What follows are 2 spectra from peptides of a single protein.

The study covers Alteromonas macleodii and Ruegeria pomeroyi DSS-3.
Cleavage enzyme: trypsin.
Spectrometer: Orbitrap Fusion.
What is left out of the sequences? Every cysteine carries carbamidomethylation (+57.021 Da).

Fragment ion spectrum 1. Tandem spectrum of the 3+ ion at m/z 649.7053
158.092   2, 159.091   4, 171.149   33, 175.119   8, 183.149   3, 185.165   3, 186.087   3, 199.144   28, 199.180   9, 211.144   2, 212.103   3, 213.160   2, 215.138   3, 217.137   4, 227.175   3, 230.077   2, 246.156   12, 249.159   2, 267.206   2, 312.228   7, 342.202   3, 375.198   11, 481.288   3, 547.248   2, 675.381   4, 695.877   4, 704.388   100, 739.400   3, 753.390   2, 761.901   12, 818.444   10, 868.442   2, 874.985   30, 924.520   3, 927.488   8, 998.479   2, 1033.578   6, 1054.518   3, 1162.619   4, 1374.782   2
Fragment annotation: y1 +R 175.12 | y2 +A 246.16 | y3 +E 375.20 | y5 +GD 547.25 | y9 927.49 | y13^2 704.39 | y14^2 +D 761.90 | y15^2 +I 818.44 | y16^2 +L 874.99 | y17^2 +V 924.52 | b2 +VV 199.14 | b3 +L 312.23 | y1-NH3 158.09 | y13-NH3^2 695.88 | y14-NH3^2 753.39 | a2 171.15 | internal VL-CO 185.17 | internal LI-CO 199.18 | internal PN 212.10 | internal VL 213.16 | internal LI 227.18 | internal LID 342.20 | internal PNIR 481.29
Candidate: VVLIDPNIRPALVGDEAR - 99%

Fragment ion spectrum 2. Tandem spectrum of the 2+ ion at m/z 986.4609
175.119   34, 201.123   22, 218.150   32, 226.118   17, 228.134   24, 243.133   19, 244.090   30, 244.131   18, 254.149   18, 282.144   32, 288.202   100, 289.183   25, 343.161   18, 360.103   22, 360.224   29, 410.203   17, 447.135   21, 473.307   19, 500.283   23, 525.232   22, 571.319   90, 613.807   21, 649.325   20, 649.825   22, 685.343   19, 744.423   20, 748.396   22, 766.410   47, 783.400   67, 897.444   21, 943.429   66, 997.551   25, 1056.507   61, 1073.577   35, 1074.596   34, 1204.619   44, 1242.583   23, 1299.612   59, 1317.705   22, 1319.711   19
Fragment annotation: y1 +R 175.12 | y2 +L 288.20 | y4 +PD 500.28 | y5 +A 571.32 | y7 +PD 783.40 | y8 +C 943.43 | y9 +L 1056.51 | y10 +W 1242.58 | y11 +G 1299.61 | b2 +LS 201.12 | internal DED 360.10 | internal SDED 447.14
Candidate: LSDEDLGWLCPDAPDLR - 99%

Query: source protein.
Fructokinase (cscK, Q5LKV3, Ruegeria pomeroyi).

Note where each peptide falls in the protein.
VVLIDPNIRPALVGDEAR (151-168), LSDEDLGWLCPDAPDLR (185-201).

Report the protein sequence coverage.
The peptides cover 35 of the 313 residues, i.e. 11%.